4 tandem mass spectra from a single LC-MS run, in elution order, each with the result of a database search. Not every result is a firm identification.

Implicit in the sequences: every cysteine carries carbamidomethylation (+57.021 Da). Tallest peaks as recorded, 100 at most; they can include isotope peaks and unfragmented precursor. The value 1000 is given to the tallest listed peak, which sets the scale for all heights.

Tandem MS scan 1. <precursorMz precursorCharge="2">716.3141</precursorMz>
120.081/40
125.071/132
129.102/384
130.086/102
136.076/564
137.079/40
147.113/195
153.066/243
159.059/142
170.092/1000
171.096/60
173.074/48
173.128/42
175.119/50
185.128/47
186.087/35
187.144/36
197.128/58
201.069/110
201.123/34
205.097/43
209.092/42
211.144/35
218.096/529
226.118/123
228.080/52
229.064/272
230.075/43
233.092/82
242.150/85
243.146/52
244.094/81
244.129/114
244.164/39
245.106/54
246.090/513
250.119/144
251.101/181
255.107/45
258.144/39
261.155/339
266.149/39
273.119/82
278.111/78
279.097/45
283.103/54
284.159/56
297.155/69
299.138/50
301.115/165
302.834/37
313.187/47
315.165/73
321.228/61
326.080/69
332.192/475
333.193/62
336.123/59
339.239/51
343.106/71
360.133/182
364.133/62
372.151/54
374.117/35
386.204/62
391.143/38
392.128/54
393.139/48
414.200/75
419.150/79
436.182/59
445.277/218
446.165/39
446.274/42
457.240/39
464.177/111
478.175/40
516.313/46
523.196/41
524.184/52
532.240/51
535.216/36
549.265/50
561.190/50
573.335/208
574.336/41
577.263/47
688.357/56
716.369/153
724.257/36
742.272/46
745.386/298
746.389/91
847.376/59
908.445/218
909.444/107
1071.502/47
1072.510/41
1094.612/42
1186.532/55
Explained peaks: 136.076 = imm(Y), 218.096 = a2, 246.090 = b2, 332.192 = y3, 129.102 = y1-H2O, 261.155 = y2, 745.386 = y8, 229.064 = b2-NH3, 445.277 = y4, 908.445 = y9, 573.335 = y6, 147.113 = y1, 251.101 = internal-N(deam)Y-CO, 301.115 = internal-GDGA, 244.129 = y2-NH3, 909.444 = y9 iso1, 130.086 = y1-NH3, 746.389 = y8 iso1, 242.150 = internal-GAI, 244.094 = internal-DGA, 315.165 = y3-NH3, 343.106 = b3-H2O, 333.193 = y3 iso1, 688.357 = y7, 1186.532 = y11, 524.184 = b4, 228.080 = b2-H2O, 243.146 = y2-H2O, 393.139 = internal-YGDG, 313.187 = internal-GAIA, 185.128 = internal-AI, 1071.502 = y10, 516.313 = y5, 279.097 = internal-N(deam)Y, 230.075 = internal-GDG, 1072.510 = y10 iso1, 574.336 = y6 iso1, 137.079 = imm(Y) iso1, 186.087 = internal-AN
Suggested sequence: NMN(deam)YYGDGAIANK
Confidence in the match: 0.90
Formula: C61H90N16O22S; Calculated mass: 1430.6136 Da; Explained intensity: 55%; Measured neutral mass: 1430.614 Da

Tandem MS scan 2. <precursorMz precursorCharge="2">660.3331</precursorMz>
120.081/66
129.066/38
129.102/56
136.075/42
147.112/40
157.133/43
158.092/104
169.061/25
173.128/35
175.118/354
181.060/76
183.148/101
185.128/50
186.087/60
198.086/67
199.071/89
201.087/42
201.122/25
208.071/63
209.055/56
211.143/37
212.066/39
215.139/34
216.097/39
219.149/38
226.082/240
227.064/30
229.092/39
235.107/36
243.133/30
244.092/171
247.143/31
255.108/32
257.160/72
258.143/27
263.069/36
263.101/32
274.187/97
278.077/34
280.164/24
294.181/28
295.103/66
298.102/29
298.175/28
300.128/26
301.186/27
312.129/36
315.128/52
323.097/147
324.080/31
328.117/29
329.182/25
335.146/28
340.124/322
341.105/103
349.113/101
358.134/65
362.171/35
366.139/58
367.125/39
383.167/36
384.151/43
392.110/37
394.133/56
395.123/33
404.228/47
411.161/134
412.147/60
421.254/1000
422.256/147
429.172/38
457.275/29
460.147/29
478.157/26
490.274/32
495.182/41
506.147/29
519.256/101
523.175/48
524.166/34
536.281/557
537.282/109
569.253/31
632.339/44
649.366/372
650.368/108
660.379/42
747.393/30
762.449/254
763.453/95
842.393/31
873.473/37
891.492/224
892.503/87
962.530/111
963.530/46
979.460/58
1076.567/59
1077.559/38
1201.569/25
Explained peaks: 421.254 = y3, 536.281 = y4, 649.366 = y5, 175.118 = y1, 340.124 = b3-H2O, 762.449 = y6, 226.082 = b2-H2O, 891.492 = y7, 244.092 = b2, 422.256 = y3 iso1, 411.161 = b4-H2O, 962.530 = y8, 537.282 = y4 iso1, 650.368 = y5 iso1, 158.092 = y1-NH3, 341.105 = b3-NH3, 519.256 = y4-NH3, 274.187 = y2, 763.453 = y6 iso1, 892.503 = y7 iso1, 257.160 = y2-NH3, 120.081 = imm(F), 358.134 = b3, 186.087 = internal-NA, 412.147 = b4-NH3, 1076.567 = y9, 315.128 = internal-NAE, 404.228 = y3-NH3, 963.530 = y8 iso1, 632.339 = y5-NH3, 201.087 = internal-AE, 229.092 = internal-NN, 216.097 = a2, 219.149 = internal-FV-CO, 429.172 = b4, 873.473 = y7-H2O, 235.107 = internal-N(deam)F-CO, 362.171 = internal-N(deam)FV, 215.139 = internal-EI-CO, 263.101 = internal-N(deam)F, 247.143 = internal-FV, 227.064 = b2-NH3, 243.133 = internal-EI, 300.128 = internal-NNA
Suggested sequence: ENNAEIIN(deam)FVR
Confidence in the match: 0.99
Formula: C57H90N16O20; Calculated mass: 1318.6517 Da; Explained intensity: 70%; Organism: Proteus mirabilis; Measured neutral mass: 1318.652 Da

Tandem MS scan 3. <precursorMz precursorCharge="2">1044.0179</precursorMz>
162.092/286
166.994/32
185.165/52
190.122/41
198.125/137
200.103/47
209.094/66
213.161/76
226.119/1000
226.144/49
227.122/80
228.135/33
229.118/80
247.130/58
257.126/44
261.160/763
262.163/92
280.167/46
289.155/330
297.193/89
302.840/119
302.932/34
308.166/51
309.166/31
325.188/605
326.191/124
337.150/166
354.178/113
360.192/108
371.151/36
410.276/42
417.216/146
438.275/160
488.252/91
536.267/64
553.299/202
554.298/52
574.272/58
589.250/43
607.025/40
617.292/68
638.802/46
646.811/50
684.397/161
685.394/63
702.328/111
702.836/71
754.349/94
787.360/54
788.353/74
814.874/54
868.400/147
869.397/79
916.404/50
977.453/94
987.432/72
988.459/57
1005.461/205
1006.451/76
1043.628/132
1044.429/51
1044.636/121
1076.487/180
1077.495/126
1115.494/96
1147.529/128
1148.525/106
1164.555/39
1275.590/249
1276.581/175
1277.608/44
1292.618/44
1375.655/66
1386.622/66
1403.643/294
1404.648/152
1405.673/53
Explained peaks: 226.119 = internal-QP, 261.160 = a2, 325.188 = internal-PQV, 289.155 = b2, 1403.643 = b13, 1275.590 = b12, 1005.461 = b9, 553.299 = internal-PQVLD, 1076.487 = b10, 684.397 = y6, 438.275 = internal-PQVL, 1404.648 = b13 iso1, 868.400 = b8, 417.216 = b4, 198.125 = internal-QP-CO, 1147.529 = b11, 1077.495 = b10 iso1, 326.191 = internal-PQV iso1, 354.178 = internal-QQP, 702.328 = b13^2+, 360.192 = b3, 1148.525 = b11 iso1, 754.349 = b7, 262.163 = a2 iso1, 488.252 = b5, 229.118 = y2-H2O, 227.122 = internal-QP iso1, 869.397 = b8 iso1, 213.161 = internal-VL, 987.432 = b9-H2O, 702.836 = b13^2+ iso1, 617.292 = b6, 1375.655 = a13, 1386.622 = b13-NH3, 685.394 = y6 iso1, 574.272 = b11^2+, 247.130 = y2, 814.874 = b15^2+, 554.298 = internal-PQVLD iso1, 185.165 = internal-VL-CO, 200.103 = internal-AQ, 257.126 = internal-QQ, 228.135 = internal-QV
Suggested sequence: (+26)-VYAGAEHNHAAQQPQVLDI
Confidence in the match: 0.90
Calculated mass: 2086.0232 Da; Explained intensity: 74%; Organism: Proteus mirabilis; Measured neutral mass: 2086.021 Da

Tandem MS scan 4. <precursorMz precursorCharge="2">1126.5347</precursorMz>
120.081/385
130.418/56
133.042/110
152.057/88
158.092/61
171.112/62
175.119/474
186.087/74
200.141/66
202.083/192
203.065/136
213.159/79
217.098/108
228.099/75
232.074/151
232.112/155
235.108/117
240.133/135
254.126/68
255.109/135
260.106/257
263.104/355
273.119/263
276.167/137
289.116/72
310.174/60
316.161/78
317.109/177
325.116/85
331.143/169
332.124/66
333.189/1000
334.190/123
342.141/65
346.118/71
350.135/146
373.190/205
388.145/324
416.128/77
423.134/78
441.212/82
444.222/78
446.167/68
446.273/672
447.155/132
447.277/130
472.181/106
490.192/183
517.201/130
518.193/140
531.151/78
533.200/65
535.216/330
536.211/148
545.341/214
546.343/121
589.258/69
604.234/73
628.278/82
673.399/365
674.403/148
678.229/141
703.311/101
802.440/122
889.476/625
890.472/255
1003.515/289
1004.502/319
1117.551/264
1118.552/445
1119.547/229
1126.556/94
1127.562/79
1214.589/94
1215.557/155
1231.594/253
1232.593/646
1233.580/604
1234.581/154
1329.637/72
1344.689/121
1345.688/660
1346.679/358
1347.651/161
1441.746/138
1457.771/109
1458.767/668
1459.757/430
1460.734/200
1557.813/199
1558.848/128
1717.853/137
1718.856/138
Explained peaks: 333.189 = y3, 446.273 = y4, 1458.767 = y13, 1232.593 = y11, 889.476 = y8, 175.119 = y1, 1118.552 = y10, 1459.757 = y13 iso1, 120.081 = imm(F), 673.399 = y6, 263.104 = b2, 535.216 = b5, 388.145 = internal-DSNA, 1004.502 = y9, 273.119 = internal-SNA, 260.106 = internal-CV, 890.472 = y8 iso1, 1119.547 = y10 iso1, 545.341 = y5, 373.190 = internal-CVL, 1557.813 = y14, 202.083 = internal-SN, 317.109 = internal-DSN, 331.143 = internal-ACV, 232.112 = internal-CV-CO, 1215.557 = y11-NH3, 232.074 = internal-AC, 674.403 = y6 iso1, 350.135 = b3, 518.193 = b5-NH3, 1441.746 = y13-NH3, 1718.856 = y15 iso1, 1717.853 = y15, 276.167 = y2, 203.065 = internal-DS, 255.109 = internal-SNA-H2O, 447.155 = b4-NH3, 517.201 = b5-H2O, 447.277 = y4 iso1, 334.190 = y3 iso1, 802.440 = y7, 546.343 = y5 iso1, 235.108 = a2, 133.042 = imm(C(cam)), 1214.589 = y11-H2O, 213.159 = internal-VL, 316.161 = y3-NH3, 186.087 = internal-NA, 346.118 = internal-NAC, 446.167 = b4-H2O, 332.124 = b3-H2O, 171.112 = internal-IG, 158.092 = y1-NH3
Suggested sequence: FDSNACVLLNNN(deam)SEQVIGTR
Confidence in the match: 0.65
Other candidates: FDSNACVLLNN(deam)NSEQVIGTR, probability 0.20; FDSNACVLLN(deam)NNSEQVIGTR, probability 0.10
Localization is not certain.
Organism: Proteus mirabilis; Measured neutral mass: 2251.055 Da

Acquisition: The study covers Candida albicans and Proteus mirabilis HI4320. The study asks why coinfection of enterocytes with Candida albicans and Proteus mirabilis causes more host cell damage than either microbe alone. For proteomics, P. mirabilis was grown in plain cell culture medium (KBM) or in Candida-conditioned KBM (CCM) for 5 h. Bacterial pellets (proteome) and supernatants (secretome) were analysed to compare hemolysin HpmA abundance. The digest was prepared with trypsin. The spectra were recorded on Q Exactive HF.